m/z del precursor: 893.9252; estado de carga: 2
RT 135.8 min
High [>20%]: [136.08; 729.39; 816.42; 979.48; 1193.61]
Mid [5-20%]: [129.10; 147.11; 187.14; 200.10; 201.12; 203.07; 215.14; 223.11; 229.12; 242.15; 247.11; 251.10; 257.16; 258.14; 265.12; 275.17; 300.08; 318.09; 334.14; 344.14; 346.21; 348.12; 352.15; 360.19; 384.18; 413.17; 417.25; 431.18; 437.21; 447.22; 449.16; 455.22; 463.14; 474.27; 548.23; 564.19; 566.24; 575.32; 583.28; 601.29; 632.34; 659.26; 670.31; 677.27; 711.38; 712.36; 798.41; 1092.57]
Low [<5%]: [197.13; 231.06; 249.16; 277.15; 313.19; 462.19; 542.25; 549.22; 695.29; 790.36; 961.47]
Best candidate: LDDSYTLYSPGTGAAQK
Certainty: 99%
Mods: none
Theoretical neutral mass: 1785.8421 Da
Mass error: -3.5 ppm
Intensity explained: 84%
Bonds covered: 15 of 16
Measured neutral mass: 1785.836 Da
Order not fixed by the main ion series: L1-D2
Fragment matches: 129.10 (y(1)-H2O); 136.08 (Imm-Y); 147.11 (y(1)); 187.14 (TL-CO internal); 197.13 (TL-H2O internal); 200.10 (AQ internal); 201.12 (a(2)); 203.07 (DS internal); 215.14 (TL internal); 223.11 (SY-CO internal); 229.12 (b(2)); 231.06 (DD internal); 247.11 (YT-H2O internal); 249.16 (LY-CO internal); 251.10 (SY internal); 257.16 (y(2)-H2O); 258.14 (y(2)-NH3); 265.12 (YT internal); 275.17 (y(2)); 277.15 (LY internal); 300.08 (DDS-H2O internal); 318.09 (DDS internal); 334.14 (SYT-H2O internal); 344.14 (b(3)); 346.21 (y(3)); 352.15 (SYT internal); 384.18 (PGTGA internal); 413.17 (b(4)-H2O); 417.25 (y(4)); 431.18 (b(4)); 455.22 (PGTGAA internal); 474.27 (y(5)); 575.32 (y(6)); 632.34 (y(7)); 677.27 (b(6)-H2O); 695.29 (b(6)); 711.38 (y(8)-H2O); 712.36 (y(8)-NH3); 729.39 (y(8)); 790.36 (b(7)-H2O); 798.41 (y(9)-H2O); 816.42 (y(9)); 961.47 (y(10)-H2O); 979.48 (y(10)); 1092.57 (y(11)); 1193.61 (y(12))

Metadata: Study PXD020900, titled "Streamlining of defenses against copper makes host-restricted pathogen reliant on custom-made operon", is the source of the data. Sample organism: Bordetella bronchiseptica. Experimental condition: material: cells; medium: Stainer-Scholte medium. Digestion enzyme: trypsin. Acquisition was done on Q Exactive.